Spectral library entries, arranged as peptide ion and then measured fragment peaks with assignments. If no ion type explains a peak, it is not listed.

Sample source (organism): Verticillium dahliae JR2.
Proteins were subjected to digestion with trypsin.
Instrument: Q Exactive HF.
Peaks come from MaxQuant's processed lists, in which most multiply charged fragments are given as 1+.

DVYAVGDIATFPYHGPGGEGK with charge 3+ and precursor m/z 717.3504
171.112	5	internal AV
173.093	3	internal AT
185.128	3	internal IA
187.091	4	y4-NH3^2+
187.108	77	a2
201.124	8	internal DI-CO
204.134	9	y2
215.103	30	b2
229.118	3	internal DI
233.128	4	internal PY-CO
261.123	5	internal PY
272.123	18	internal VGD
286.139	15	internal GDI
334.177	3	internal VYA
343.159	15	internal AVGD
357.174	10	internal GDIA
378.165	48	b3
390.202	2	y4
408.189	13	internal FPY
449.203	31	b4
499.734	4	y10^2+
544.271	14	y6
573.269	3	y11^2+
587.282	3	b6-H2O
601.294	48	y7
659.319	4	y13^2+
720.343	3	y8-H2O
738.354	27	y8
801.872	11	y16^2+
851.421	3	y17^2+
901.418	5	y9
980.448	4	y10-H2O
998.471	100	y10
1145.537	34	y11
1246.585	43	y12
1317.618	34	y13
1602.739	3	y16
P(correct): 0.90